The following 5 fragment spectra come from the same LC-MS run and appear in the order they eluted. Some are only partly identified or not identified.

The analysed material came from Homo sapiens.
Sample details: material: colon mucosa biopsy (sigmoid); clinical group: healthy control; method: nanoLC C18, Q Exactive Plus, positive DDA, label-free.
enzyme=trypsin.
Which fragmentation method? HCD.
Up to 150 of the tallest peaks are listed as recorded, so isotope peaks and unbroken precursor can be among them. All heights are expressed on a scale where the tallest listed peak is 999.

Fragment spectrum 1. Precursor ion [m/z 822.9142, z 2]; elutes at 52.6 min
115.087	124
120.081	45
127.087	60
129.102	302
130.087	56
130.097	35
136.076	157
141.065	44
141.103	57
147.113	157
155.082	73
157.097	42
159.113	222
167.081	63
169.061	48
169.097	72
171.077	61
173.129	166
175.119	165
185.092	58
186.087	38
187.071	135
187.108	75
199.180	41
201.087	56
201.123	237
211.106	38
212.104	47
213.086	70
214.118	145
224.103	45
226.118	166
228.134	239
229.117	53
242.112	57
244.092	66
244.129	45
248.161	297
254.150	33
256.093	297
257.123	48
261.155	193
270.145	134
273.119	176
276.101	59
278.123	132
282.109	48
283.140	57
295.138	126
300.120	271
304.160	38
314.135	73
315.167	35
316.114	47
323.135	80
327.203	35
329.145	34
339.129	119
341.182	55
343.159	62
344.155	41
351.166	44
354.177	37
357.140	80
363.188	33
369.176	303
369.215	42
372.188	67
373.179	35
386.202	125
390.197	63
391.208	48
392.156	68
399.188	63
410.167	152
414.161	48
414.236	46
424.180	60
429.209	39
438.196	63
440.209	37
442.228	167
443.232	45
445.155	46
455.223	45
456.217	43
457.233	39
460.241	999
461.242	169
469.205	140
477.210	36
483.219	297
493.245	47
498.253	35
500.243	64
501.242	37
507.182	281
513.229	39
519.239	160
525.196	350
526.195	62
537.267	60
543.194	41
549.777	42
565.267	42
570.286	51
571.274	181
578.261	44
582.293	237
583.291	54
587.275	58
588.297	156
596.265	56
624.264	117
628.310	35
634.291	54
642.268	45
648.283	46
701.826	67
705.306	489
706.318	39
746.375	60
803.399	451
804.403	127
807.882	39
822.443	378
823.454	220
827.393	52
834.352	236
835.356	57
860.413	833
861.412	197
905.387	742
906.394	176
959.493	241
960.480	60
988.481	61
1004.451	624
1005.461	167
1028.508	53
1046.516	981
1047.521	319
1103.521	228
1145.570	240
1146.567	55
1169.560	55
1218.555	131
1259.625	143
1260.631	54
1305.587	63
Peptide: R(cit)DINVSVGSQQPDTK - very strong, 99%
Taxon: Homo sapiens | Neutral mass: 1643.814 Da
Matched peaks: 460.241 y4, 1046.516 y10, 860.413 y8, 803.399 y7, 1047.521 y10 13C, 369.176 b3-NH3, 129.102 y1-H2O, 256.093 b2-NH3, 248.161 y2, 483.219 b4-NH3, 959.493 y9, 1145.570 y11, 228.134 int(IN), 582.293 b5-NH3, 201.123 int(DI-CO), 159.113 int(VS-CO), 861.412 y8 13C, 571.274 y5-NH3, 273.119 b2, 461.242 y4 13C, 442.228 y4-H2O, 226.118 int(QP), 147.113 y1, 588.297 y5, 214.118 int(NV), 1259.625 y12, 469.205 int(QQPD), 804.403 y7 13C, 386.202 b3, 187.108 int(VS), 314.135 int(PDT), 169.097 int(VS-H2O), 213.086 int(PD), 372.188 int(VGSQ), 500.243 b4, 343.159 int(DIN), 185.092 int(PD-CO), 130.087 y1-NH3, 1146.567 y11 13C, 583.291 b5-NH3 13C, 1260.631 y12 13C, 1028.508 y10-H2O, 229.117 int(DI), 570.286 y5-H2O, 257.123 int(QQ), 414.236 int(INVS), 244.129 int(SVG), 443.232 y4-H2O 13C, 157.097 int(VG), 344.155 int(SQQ), 501.242 b4 13C, 354.177 int(QQP), 130.097 a1, 327.203 int(INV), 363.188 y3

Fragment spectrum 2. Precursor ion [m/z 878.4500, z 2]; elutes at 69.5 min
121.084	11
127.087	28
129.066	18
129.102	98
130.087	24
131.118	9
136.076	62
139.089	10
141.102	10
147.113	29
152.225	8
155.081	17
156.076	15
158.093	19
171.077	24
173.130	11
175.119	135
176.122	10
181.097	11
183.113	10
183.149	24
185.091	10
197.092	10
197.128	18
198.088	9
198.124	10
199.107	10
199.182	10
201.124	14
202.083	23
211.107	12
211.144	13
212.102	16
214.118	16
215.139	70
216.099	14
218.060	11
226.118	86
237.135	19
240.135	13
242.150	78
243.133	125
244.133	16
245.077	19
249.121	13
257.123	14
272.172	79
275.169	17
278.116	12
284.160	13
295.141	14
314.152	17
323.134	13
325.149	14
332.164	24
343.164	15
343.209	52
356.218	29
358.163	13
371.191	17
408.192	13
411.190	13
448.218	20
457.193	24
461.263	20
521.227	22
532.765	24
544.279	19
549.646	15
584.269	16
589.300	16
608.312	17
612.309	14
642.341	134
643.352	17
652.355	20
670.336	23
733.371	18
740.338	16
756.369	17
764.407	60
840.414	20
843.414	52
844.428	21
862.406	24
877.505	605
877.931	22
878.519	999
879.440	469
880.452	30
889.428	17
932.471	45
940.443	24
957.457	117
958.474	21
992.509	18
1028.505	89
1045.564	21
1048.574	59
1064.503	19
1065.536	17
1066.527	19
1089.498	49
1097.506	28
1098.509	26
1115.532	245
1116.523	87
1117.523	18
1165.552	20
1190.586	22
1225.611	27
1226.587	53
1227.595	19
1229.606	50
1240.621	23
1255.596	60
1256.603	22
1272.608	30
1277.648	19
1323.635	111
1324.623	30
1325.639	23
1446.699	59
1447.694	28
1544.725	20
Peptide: LELQR(cit)SANSNPAMAPR - strong, 85% or LELQRSANSNPAMAPR as its M+1 isotope - very weak, 10%
Taxon: Homo sapiens | Neutral mass: 1754.885 Da
Matched peaks for the first candidate: 1115.532 y11, 175.119 y1, 642.341 y6, 243.133 b2, 957.457 y9, 1028.505 y10, 272.172 y2, 215.139 a2, 1255.596 y12-NH3, 843.414 y8, 343.209 y3, 1272.608 y12, 356.218 b3, 1256.603 y12-NH3 13C, 158.093 y1-NH3, 371.191 int(ELQ), 176.122 y1 13C

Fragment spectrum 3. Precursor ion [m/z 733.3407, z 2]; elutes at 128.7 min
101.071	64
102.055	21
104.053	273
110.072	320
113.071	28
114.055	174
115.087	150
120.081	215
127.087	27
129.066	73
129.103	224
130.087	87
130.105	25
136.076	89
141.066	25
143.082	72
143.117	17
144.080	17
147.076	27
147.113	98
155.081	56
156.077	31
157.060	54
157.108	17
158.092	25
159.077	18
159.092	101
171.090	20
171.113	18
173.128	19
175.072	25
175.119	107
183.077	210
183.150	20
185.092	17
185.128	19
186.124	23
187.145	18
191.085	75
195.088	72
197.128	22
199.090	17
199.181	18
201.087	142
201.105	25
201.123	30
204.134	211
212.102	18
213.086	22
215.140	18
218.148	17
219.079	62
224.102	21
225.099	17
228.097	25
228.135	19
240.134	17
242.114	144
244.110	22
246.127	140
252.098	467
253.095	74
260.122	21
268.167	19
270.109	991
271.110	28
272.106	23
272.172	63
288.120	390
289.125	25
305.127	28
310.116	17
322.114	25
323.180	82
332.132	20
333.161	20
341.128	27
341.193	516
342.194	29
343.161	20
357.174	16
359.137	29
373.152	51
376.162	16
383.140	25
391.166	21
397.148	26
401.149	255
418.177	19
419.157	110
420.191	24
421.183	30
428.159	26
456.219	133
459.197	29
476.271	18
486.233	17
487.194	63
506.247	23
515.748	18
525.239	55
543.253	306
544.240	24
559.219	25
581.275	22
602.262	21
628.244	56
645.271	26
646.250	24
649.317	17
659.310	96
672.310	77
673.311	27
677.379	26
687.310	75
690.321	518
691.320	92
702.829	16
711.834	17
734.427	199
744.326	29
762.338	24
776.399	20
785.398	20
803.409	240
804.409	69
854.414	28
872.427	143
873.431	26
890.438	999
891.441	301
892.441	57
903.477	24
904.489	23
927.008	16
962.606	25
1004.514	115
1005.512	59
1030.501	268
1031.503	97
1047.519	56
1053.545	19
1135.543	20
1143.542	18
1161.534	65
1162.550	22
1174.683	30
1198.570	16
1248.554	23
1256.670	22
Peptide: (carb)-ASSMRSLFSDHGK - strong, 90%
Taxon: Homo sapiens | Neutral mass: 1464.667 Da
Matched peaks: 890.438 y8, 690.321 y6, 341.193 y3, 110.072 Imm-H, 543.253 y5, 891.441 y8 13C, 104.053 Imm-M, 803.409 y7, 129.103 y1-H2O, 120.081 Imm-F, 204.134 y2, 872.427 y8-H2O, 456.219 y4, 147.113 y1, 691.320 y6 13C, 130.087 y1-NH3, 672.310 y6-H2O, 804.409 y7 13C, 487.194 int(FSDH), 892.441 y8 13C2, 525.239 y5-H2O, 342.194 y3 13C, 673.311 y6-H2O 13C, 397.148 int(SDHG), 873.431 y8-H2O 13C, 130.105 y1-H2O 13C, 186.124 y2-H2O, 785.398 y7-H2O, 310.116 int(DHG)

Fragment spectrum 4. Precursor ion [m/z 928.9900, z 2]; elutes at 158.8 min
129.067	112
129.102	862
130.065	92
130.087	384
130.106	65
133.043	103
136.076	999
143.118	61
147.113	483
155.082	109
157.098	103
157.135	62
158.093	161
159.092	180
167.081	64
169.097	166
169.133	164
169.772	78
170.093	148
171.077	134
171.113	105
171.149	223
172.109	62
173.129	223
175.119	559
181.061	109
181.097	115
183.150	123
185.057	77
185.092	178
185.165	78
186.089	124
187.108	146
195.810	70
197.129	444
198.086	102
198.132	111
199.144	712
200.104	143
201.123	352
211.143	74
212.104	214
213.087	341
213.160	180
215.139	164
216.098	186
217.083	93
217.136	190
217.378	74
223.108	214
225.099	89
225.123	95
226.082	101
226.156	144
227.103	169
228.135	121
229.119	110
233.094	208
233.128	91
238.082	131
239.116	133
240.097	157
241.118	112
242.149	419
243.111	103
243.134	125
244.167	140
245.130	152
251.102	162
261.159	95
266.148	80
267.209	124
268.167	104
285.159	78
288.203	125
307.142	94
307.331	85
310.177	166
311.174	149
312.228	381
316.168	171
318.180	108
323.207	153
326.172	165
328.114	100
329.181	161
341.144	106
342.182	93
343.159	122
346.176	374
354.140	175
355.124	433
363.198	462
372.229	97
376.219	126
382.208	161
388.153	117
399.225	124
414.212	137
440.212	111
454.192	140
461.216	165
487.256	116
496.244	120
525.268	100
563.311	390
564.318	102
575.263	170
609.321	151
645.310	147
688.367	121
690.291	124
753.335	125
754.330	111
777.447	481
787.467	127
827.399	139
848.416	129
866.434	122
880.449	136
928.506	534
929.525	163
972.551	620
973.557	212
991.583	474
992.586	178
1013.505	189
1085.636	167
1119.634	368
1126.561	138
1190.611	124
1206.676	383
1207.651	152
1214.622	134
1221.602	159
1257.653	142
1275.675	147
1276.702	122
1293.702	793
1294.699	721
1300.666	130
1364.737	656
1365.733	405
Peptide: YSLQASSQTLTLTVTSR as its M+1 isotope - strong, 85% or YSLQ(deam)ASSQTLTLTVTSR - very weak, 5%
Taxon: Homo sapiens | Neutral mass: 1855.965 Da (M+1 peak)
Matched peaks for the first candidate: 136.076 Imm-Y, 1293.702 y12, 1294.699 y12 13C, 1364.737 y13, 175.119 y1, 777.447 y7, 991.583 y9, 363.198 y3, 1365.733 y13 13C, 563.311 y5, 1206.676 y11, 346.176 b3-H2O, 1119.634 y10, 223.108 a2, 233.094 b2-H2O, 992.586 y9 13C, 251.102 b2, 329.181 int(SLQ), 158.093 y1-NH3, 311.174 int(SLQ-H2O), 564.318 y5 13C

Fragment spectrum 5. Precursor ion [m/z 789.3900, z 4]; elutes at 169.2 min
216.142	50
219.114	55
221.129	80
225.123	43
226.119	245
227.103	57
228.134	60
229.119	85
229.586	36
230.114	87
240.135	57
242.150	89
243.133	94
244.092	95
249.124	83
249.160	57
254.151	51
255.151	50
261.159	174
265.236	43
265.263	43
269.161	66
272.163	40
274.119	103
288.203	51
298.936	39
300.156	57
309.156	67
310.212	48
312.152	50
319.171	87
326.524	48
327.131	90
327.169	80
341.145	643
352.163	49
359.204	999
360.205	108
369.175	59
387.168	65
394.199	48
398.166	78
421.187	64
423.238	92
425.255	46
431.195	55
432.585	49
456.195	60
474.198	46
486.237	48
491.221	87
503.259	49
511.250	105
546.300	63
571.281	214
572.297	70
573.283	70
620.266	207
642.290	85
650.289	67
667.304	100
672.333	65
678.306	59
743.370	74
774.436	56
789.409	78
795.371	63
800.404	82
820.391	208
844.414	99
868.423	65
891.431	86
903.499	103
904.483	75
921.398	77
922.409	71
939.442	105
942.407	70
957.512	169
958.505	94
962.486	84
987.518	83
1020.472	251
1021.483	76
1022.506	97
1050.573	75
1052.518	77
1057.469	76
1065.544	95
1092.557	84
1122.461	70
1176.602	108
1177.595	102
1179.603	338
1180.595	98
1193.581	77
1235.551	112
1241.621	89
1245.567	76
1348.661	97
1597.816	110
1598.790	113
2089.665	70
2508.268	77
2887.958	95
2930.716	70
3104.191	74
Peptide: TTASMVSVLPQDPTQPC(cam)VHFLTATPDPSR as its M+1 isotope - moderate, 80% or TTASMVSVLPQDPTQ(deam)PC(cam)VHFLTATPDPSR - very weak, 5%
Taxon: Homo sapiens | Neutral mass: 3153.531 Da (M+1 peak)
Matched peaks for the first candidate: 359.204 y3, 571.281 y5, 957.512 y9, 360.205 y3 13C, 844.414 y8, 1241.621 y11, 962.486 y17(2+), 987.518 b10, 743.370 y7, 672.333 y6, 678.306 b7, 474.198 b5-H2O